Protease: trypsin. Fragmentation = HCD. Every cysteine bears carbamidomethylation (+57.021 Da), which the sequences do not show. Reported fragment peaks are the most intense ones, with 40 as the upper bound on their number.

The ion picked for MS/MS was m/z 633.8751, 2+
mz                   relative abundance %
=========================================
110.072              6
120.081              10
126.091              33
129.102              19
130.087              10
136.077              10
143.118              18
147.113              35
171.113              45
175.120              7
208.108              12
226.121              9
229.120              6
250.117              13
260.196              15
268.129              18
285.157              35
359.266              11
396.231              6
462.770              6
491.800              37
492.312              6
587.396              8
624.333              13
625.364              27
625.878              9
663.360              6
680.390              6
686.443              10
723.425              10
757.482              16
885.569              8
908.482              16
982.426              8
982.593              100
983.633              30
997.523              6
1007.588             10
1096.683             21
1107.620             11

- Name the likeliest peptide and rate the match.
  (ac)-KNPQAVLDVLK
Confidence: very strong

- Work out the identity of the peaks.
  982.593,y9
171.113,b1
491.800,y9++
285.157,b2
147.113,y1
625.364,parent-NH3++
129.102,y1-H2O
268.129,b2-NH3
143.118,a1
908.482,b8
757.482,y7
260.196,y2
624.333,int(PQAVLD)
359.266,y3
686.443,y6
130.087,y1-NH3
226.121,int(PQ)
229.120,int(LD)

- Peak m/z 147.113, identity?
  m/z 147.113 is labelled y1, which refers to the last residue (K), charge 1+.